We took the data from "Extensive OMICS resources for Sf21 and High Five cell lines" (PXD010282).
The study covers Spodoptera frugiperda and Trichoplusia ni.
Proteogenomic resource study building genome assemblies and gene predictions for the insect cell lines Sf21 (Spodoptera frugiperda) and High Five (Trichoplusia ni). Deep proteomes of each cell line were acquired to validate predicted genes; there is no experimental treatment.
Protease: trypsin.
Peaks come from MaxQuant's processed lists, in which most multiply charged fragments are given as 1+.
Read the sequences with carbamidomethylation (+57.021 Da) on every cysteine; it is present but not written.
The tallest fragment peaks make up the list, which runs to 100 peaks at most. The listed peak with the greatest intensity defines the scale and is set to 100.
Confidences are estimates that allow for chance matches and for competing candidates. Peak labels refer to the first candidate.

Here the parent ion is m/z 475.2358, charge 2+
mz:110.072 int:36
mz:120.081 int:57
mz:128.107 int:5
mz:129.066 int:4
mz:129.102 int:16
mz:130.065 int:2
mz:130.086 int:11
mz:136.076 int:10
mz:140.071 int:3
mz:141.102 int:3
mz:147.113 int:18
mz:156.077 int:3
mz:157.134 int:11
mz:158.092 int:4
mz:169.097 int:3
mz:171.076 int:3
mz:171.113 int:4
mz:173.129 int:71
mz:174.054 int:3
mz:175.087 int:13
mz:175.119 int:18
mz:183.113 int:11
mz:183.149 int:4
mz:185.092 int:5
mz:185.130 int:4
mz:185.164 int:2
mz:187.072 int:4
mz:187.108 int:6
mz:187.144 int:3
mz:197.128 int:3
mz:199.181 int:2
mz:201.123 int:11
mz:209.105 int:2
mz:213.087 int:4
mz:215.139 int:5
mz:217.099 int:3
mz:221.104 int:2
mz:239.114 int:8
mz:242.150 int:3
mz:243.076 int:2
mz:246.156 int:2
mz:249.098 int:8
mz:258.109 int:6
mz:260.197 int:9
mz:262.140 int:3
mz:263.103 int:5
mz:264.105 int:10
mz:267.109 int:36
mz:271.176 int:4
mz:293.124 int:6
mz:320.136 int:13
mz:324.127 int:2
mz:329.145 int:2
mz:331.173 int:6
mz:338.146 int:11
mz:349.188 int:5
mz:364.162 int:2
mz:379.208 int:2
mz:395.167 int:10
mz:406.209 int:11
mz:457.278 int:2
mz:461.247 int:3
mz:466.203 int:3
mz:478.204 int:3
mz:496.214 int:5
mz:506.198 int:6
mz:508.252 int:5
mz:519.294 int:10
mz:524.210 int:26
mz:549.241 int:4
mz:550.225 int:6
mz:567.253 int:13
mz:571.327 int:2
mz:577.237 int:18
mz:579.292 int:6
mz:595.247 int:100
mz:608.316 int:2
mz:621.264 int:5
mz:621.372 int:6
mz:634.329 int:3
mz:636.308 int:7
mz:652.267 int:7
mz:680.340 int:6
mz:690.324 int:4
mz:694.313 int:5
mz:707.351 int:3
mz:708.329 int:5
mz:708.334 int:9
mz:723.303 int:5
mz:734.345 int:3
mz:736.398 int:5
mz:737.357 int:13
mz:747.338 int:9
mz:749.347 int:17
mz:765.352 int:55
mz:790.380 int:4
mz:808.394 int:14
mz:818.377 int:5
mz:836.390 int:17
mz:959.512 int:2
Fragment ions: 147.11 is y(1) | 349.19 is y(2) | 406.21 is y(3) | 519.29 is y(4) | 749.35 is y(6) | 201.12 is b(2) | 129.10 is y(1)-H2O | 130.09 is y(1)-NH3 | 183.11 is b(2)-H2O | 173.13 is a(2)
Best match: SIDDIGW(+15.99)K
Est. probability: 70%
Precursor neutral mass: 948.457 Da